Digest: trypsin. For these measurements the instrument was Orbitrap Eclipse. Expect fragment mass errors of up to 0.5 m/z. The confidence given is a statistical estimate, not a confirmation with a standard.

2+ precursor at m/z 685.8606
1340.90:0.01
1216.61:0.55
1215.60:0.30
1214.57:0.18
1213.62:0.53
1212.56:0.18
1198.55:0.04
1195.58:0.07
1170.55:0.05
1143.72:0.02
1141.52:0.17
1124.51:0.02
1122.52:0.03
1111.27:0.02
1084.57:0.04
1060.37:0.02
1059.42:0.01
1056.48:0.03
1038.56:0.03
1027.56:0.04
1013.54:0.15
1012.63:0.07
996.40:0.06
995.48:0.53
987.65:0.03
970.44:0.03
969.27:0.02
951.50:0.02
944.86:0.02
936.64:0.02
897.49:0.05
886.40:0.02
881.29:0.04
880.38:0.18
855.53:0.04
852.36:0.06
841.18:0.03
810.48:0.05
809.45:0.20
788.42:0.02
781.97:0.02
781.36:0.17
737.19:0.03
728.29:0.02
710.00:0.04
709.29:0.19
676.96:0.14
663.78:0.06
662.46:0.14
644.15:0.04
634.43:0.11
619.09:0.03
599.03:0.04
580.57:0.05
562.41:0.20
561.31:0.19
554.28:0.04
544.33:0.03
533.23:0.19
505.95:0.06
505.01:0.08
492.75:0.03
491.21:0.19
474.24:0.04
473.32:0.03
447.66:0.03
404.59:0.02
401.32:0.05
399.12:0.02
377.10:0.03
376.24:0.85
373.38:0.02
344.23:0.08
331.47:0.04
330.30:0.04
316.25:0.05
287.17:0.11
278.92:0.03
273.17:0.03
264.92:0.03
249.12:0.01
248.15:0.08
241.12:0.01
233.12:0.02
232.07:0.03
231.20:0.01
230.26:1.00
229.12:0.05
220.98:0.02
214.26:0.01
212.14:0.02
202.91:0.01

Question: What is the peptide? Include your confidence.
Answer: [TMT6plex]-GGGC[Carbamidomethyl]TFADK[TMT6plex] (prob. 0.99)

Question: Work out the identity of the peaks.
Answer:
376.24 → y1
491.21 → y2
562.41 → y3
709.29 → y4
970.44 → y6
1027.56 → y7
1084.57 → y8
287.17 → b1
344.23 → b2
401.32 → b3
561.31 → b4
662.46 → b5
809.45 → b6
880.38 → b7
995.48 → b8
473.32 → y2-H2O
474.24 → y2-NH3
316.25 → a2
373.38 → a3
533.23 → a4
634.43 → a5
781.36 → a6
676.96 → precursor-H2O++
377.10 → y1 13C
881.29 → b7 13C
996.40 → b8 13C

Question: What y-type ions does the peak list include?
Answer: y1, y2, y3, y4, y6, y7 and y8.

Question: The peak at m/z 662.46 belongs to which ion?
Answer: m/z 662.46: b5, the first 5 residues (GGGCT), charge 1+.

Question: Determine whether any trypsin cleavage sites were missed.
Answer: Missed sites: 0.